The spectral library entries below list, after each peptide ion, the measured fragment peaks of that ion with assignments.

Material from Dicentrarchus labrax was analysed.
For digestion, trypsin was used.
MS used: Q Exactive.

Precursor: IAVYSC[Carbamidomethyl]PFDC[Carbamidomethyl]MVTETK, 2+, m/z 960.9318
1227.539 = 1000 y10
185.129 = 899 b2
284.197 = 384 b3
136.076 = 346 Y immonium
478.251 = 305 y4
157.134 = 234 a2
1474.605 = 218 y12
239.175 = 216
248.161 = 204 y2
1387.566 = 193 y11
868.390 = 192 y7
235.144 = 172 internal VY-CO
360.155 = 169 internal PFD
263.139 = 166 internal VY
133.043 = 157 C(cam) immonium
750.293 = 145 internal PFDC[Carbamidomethyl]MV
414.181 = 140
393.123 = 124 internal YSC[Carbamidomethyl]-H2O
577.320 = 112 y5
1130.488 = 108 y9
1637.668 = 105 y13
520.186 = 100 internal C[Carbamidomethyl]PFD
419.265 = 89 a4
251.103 = 89 internal YS
651.228 = 84 internal PFDC[Carbamidomethyl]M
411.134 = 83 internal YSC[Carbamidomethyl]
248.070 = 79 internal SC[Carbamidomethyl]
513.250 = 79
353.218 = 78
983.415 = 77 y8
1210.535 = 76
147.113 = 75 y1
708.359 = 74 y6
435.223 = 73
171.113 = 65 internal AV
217.134 = 60
391.147 = 60 internal C[Carbamidomethyl]MV
359.193 = 58 y3-H2O
239.114 = 58
334.176 = 56 internal AVY
143.118 = 55 internal AV-CO
614.270 = 55 y10²⁺
1370.552 = 54 y11-NH3
254.150 = 53
346.175 = 53
980.379 = 51
910.325 = 51
272.161 = 50
144.564 = 50
722.299 = 49
851.339 = 49
1209.528 = 49 y10-H2O
403.197 = 48
492.193 = 45 internal SC[Carbamidomethyl]PF
343.144 = 43
1081.424 = 41
575.228 = 41
303.171 = 40
249.161 = 40
345.159 = 40
157.139 = 38
568.274 = 38
421.209 = 38 internal AVYS
604.290 = 38
531.261 = 34
787.102 = 34
447.260 = 34 b4
326.207 = 34
274.122 = 33
353.157 = 33
1228.681 = 32
201.123 = 32 internal VT
164.228 = 31
285.134 = 31
377.203 = 31 y3
1503.812 = 30
422.240 = 29
138.055 = 29
256.242 = 29
350.172 = 29 internal VYS
173.800 = 28
357.040 = 27
268.130 = 27
313.187 = 27
416.213 = 26
151.474 = 25
227.138 = 25
148.093 = 25
170.624 = 24
150.910 = 23
Confidence: 99%

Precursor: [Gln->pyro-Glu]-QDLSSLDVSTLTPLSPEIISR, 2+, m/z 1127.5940
1011.582 = 1000 y9
1112.630 = 595 y10
1413.794 = 384 y13
742.324 = 309 b7
609.287 = 246 b6-H2O
841.393 = 243 b8
427.182 = 240 b4
714.413 = 238 y6
340.150 = 235 b3
496.203 = 225 b5-H2O
478.193 = 183
1326.757 = 139 y12
801.446 = 138 y7
403.182 = 135 internal DLSS
1225.712 = 121 y11
627.297 = 118 b6
1068.601 = 92
1627.891 = 81 y15
1512.863 = 75 y14
514.214 = 74 b5
230.077 = 68
375.235 = 67 y3
316.150 = 65 internal DLS
399.186 = 59 a4
262.151 = 57 y2
724.310 = 55 b7-H2O
488.318 = 53 y4
409.171 = 53 b4-H2O
502.250 = 51
312.155 = 48 a3
385.172 = 45
367.161 = 44
1377.774 = 43
270.145 = 37 internal LSS-H2O
436.218 = 35
173.128 = 35 internal LS-CO
706.301 = 33
175.119 = 31 y1
343.161 = 30
507.256 = 30
516.268 = 30
1271.652 = 30
928.425 = 29 b9
581.292 = 29
201.123 = 27 internal LS
1094.620 = 26 y10-H2O
183.113 = 25 internal LS-H2O
813.398 = 25 a8
169.133 = 25
823.380 = 24 b8-H2O
227.103 = 24 internal PE
215.103 = 22 internal DV
442.724 = 22
197.128 = 22 internal TL-H2O
381.177 = 21
288.156 = 21 internal LSS
1413.617 = 20
1396.783 = 20 y13-H2O iso1
617.313 = 19
591.279 = 19
233.129 = 19
712.387 = 18
453.272 = 18 internal PEII
415.219 = 18 internal SLDV
229.119 = 18 internal DL
599.305 = 18 a6
261.123 = 18
328.187 = 17 internal LDV
1335.654 = 17
187.108 = 17 internal VS
475.221 = 17
995.574 = 17
1395.783 = 17 y13-H2O
993.575 = 17 y9-H2O
252.134 = 17
1113.755 = 16
196.768 = 16
218.150 = 16
298.175 = 16 internal PLS
1243.607 = 15 b12
498.257 = 15
576.278 = 15
314.134 = 15 internal SPE
403.218 = 15 internal STLT
994.557 = 15 y9-NH3
315.166 = 14
392.164 = 14
615.333 = 14
1788.786 = 14
1770.347 = 14
468.208 = 14
215.140 = 14 internal TL
474.254 = 14
1329.562 = 14
302.134 = 14 internal DVS
283.345 = 14
403.209 = 14
408.224 = 14
637.353 = 13 internal PLSPEI
1125.547 = 13
Confidence: 99%

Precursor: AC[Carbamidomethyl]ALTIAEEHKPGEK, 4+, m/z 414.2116
129.102 = 1000 y1-H2O
700.438 = 603
430.230 = 581 y4
147.113 = 494 y1
603.386 = 416
303.112 = 397 b3
130.086 = 379 y1-NH3
232.075 = 377 b2
136.076 = 369
444.220 = 343
512.757 = 324 y9²⁺
173.092 = 292
187.144 = 264
157.134 = 259
212.103 = 246
175.119 = 234
428.262 = 232
310.176 = 222
201.087 = 220
558.325 = 209 y5
648.309 = 189
204.080 = 161 a2
515.258 = 160
386.150 = 158
333.177 = 149 y3
155.081 = 147
350.723 = 146
499.234 = 144 b5-H2O
597.305 = 142
595.284 = 142
185.128 = 133
249.098 = 132
695.383 = 131 y6
266.161 = 129
284.123 = 128 internal PGE
120.081 = 127
425.261 = 125
197.129 = 125
348.196 = 121 y6²⁺
517.241 = 118 b5
215.139 = 115
169.133 = 113
1024.506 = 111 y9
824.426 = 110 y7
215.048 = 109
288.661 = 105
436.230 = 103
267.109 = 101
115.087 = 100
416.224 = 100
467.188 = 100 internal AEEH
468.232 = 99 y8-H2O²⁺
496.254 = 98
551.258 = 97
412.218 = 91 y4-H2O
286.176 = 91 internal ALT
554.334 = 90
644.299 = 87
569.298 = 86 y10²⁺
406.257 = 82
133.043 = 80 C(cam) immonium
378.141 = 78
344.196 = 76
201.123 = 74
226.155 = 74
315.177 = 73
159.091 = 73
141.066 = 72
477.239 = 71 y8²⁺
221.103 = 71
227.114 = 70
465.245 = 70
878.400 = 70
700.271 = 68
251.150 = 67
169.097 = 66
362.218 = 66
540.314 = 65 y5-H2O
268.165 = 65 internal ALT-H2O
324.658 = 64
506.235 = 62
503.749 = 61 y9-H2O²⁺
487.262 = 61
258.144 = 60 y2-H2O
416.196 = 60 b4
345.159 = 60 internal C[Carbamidomethyl]AL
130.065 = 60
403.711 = 60 y7-H2O²⁺
302.134 = 59
439.193 = 58
538.347 = 58
288.134 = 58
441.249 = 57
173.129 = 56
214.634 = 56
167.081 = 55
260.197 = 54
708.333 = 54
213.087 = 52
377.192 = 52
Confidence: 99%

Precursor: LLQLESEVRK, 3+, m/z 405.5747
86.097 = 1000 L/I immonium
199.180 = 196 a2
747.398 = 126 y6
618.356 = 120 y5
197.128 = 102
84.081 = 102 K-NH3 immonium
486.263 = 101 y8-NH3²⁺
129.102 = 87 y1-H2O
102.055 = 84 E immonium
485.769 = 79 y8-H2O²⁺
860.482 = 79 y7
402.282 = 76 y3
159.091 = 75
84.045 = 72 E-H2O immonium
242.149 = 72 internal LQ
175.119 = 69
130.065 = 61
401.177 = 56
147.113 = 55 y1
214.155 = 55 internal LQ-CO
101.071 = 53 Q immonium
110.072 = 52
120.081 = 50
131.118 = 47
130.086 = 47 y1-NH3
196.144 = 44
417.220 = 43
136.075 = 42
449.213 = 40
225.123 = 40 internal LE-H2O
421.721 = 37
729.385 = 35 y6-H2O
227.175 = 34 b2
87.056 = 33
309.681 = 33 y5²⁺
531.324 = 31 y4
490.264 = 30
597.279 = 30
215.139 = 29 internal LE-CO
224.139 = 29
619.304 = 28
145.097 = 28
430.744 = 25 y7²⁺
246.156 = 25
500.270 = 24
458.218 = 23
587.291 = 23
158.092 = 22
489.265 = 22
355.233 = 21 b3
294.149 = 20
246.180 = 19
303.212 = 19 y2
337.156 = 19
274.187 = 19
400.194 = 18
351.152 = 18
199.071 = 17
602.348 = 17
698.327 = 17
701.296 = 17
243.134 = 16 internal LE
477.756 = 16
477.262 = 16
152.107 = 15
112.087 = 15 R-NH3 immonium
132.081 = 15
187.086 = 15
187.144 = 15
113.071 = 14
365.199 = 14 y6-H2O²⁺
173.092 = 13
533.798 = 13
240.133 = 13
601.292 = 13
261.158 = 12
423.185 = 12
159.077 = 12
371.190 = 12 internal QLE
523.314 = 12
715.432 = 12
353.180 = 12 internal QLE-H2O
357.213 = 12
825.405 = 12
472.247 = 12 internal SEVR
115.087 = 11
407.694 = 11
374.202 = 11 y6²⁺
514.263 = 11
372.608 = 11
157.928 = 11
353.218 = 11
394.199 = 11
1194.215 = 11
842.647 = 11
686.907 = 11
998.077 = 11
618.313 = 11
87.453 = 10
327.715 = 10
Confidence: 98%

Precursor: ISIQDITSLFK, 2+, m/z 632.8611
173.129 = 1000 a2
823.456 = 854 y7
201.123 = 805 b2
951.515 = 612 y8
595.345 = 503 y5
120.081 = 431 F immonium
294.181 = 408 y2
934.489 = 346 y8-NH3
494.297 = 324 y4
708.429 = 308 y6
1151.632 = 296 y10
242.150 = 271 internal IQ
1064.600 = 253 y9
296.197 = 231 b3-H2O
357.177 = 222 internal IQD
147.113 = 214 y1
467.256 = 192 y8-H2O²⁺
131.118 = 180
129.102 = 176 y1-H2O
244.093 = 159 internal QD
399.188 = 158
101.071 = 156 Q immonium
183.113 = 148 b2-H2O
407.265 = 143 y3
512.271 = 134
130.086 = 132 y1-NH3
533.293 = 116
433.172 = 114
444.209 = 108 internal SIQD
646.376 = 107
640.330 = 104
933.504 = 101 y8-H2O
504.210 = 100
329.182 = 95 internal SIQ
284.160 = 90 internal ITS-H2O
405.177 = 89
312.156 = 88 internal DIT-H2O
441.197 = 82
492.210 = 81
527.246 = 79
225.123 = 73
557.293 = 70 b5
759.460 = 68
155.118 = 63
545.258 = 62
539.283 = 61 b5-H2O
510.219 = 61
302.171 = 60 internal ITS
381.177 = 60
623.302 = 59
248.160 = 56
229.118 = 56 internal DI
340.150 = 53
476.260 = 52 y8²⁺
102.055 = 52
276.171 = 52 y2-H2O
286.140 = 51
415.162 = 51
658.338 = 51
330.166 = 50 internal DIT
417.196 = 48 internal DITS
426.198 = 48
331.234 = 46
622.320 = 43
830.498 = 42
530.281 = 40
397.243 = 40
1134.618 = 39 y10-H2O iso1
458.225 = 39 internal QDIT
339.167 = 39
509.235 = 38
215.139 = 38 internal IT
128.107 = 36
227.066 = 35
423.188 = 35
532.803 = 34 y9²⁺
470.262 = 34 internal IQDI
314.208 = 34 b3
175.119 = 33
361.244 = 32
136.076 = 31
387.166 = 30
1133.619 = 30 y10-H2O
197.129 = 29 internal IT-H2O
233.165 = 29
727.362 = 29
442.266 = 29 b4
440.214 = 29
226.082 = 29
214.155 = 28 internal IQ-CO
916.479 = 28
805.411 = 27
207.113 = 27
677.349 = 27
125.108 = 26
449.240 = 25 internal TSLF
522.255 = 25
840.447 = 25 b8-H2O
208.097 = 25
822.436 = 24
Confidence: 99%